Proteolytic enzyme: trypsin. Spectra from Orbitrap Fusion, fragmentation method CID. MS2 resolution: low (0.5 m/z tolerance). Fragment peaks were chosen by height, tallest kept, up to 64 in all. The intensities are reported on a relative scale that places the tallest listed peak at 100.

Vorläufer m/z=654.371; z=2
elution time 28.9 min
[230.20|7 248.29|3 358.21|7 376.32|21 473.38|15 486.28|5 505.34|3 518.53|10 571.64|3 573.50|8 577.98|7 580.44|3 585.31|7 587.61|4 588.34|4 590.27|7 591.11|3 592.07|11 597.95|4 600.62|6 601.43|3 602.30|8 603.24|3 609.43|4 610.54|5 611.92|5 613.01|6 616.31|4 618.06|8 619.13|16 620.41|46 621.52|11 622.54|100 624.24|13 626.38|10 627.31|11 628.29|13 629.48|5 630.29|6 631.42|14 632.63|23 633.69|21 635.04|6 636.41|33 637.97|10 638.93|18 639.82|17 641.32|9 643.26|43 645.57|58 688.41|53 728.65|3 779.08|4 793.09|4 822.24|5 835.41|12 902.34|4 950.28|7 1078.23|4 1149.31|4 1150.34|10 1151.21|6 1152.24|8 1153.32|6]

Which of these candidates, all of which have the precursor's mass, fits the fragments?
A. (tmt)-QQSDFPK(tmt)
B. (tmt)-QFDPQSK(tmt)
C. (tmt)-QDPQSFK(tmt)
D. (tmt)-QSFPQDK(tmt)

Candidate A.

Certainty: 0.99
Annotated peaks:
376.32	y1
473.38	y2
486.28	b2
573.50	b3
620.41	y3
621.52	y3+i
645.57	parent-18(2+)
688.41	b4
835.41	b5